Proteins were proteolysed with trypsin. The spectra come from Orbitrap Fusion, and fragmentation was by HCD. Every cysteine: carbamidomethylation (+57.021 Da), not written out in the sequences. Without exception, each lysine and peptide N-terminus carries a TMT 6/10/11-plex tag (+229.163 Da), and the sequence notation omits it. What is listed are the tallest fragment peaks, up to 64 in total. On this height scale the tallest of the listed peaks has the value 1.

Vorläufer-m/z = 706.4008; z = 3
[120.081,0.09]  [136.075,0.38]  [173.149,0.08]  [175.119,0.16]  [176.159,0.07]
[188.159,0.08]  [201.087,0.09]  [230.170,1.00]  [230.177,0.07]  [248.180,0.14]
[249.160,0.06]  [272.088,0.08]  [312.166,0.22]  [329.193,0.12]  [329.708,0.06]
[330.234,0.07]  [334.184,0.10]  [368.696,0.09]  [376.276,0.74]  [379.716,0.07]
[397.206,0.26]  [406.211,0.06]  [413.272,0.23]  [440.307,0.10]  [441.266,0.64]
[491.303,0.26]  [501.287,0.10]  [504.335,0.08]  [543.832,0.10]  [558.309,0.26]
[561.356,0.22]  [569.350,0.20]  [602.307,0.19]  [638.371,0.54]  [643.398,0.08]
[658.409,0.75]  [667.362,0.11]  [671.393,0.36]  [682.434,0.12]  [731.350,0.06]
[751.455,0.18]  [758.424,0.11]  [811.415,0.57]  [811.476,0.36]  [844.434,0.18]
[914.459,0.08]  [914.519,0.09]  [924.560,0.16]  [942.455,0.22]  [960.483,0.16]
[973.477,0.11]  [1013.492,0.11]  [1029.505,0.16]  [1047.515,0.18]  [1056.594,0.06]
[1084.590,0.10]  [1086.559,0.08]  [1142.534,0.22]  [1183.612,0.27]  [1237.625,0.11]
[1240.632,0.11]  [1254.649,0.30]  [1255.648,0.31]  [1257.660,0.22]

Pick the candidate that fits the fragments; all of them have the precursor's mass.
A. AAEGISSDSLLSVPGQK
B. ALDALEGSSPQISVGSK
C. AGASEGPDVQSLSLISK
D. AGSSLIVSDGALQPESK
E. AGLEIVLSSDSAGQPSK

Candidate A, AAEGISSDSLLSVPGQK.

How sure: very high, 99%
Labelled peaks:
- 230.17: whole tag
- 329.71: y4 2+
- 376.28: y1
- 501.29: b3
- 504.34: y2
- 558.31: b4
- 561.36: y3
- 643.40: a5
- 658.41: y4
- 671.39: b5
- 758.42: b6
- 960.48: b8
- 1029.51: b9-H2O
- 1047.52: b9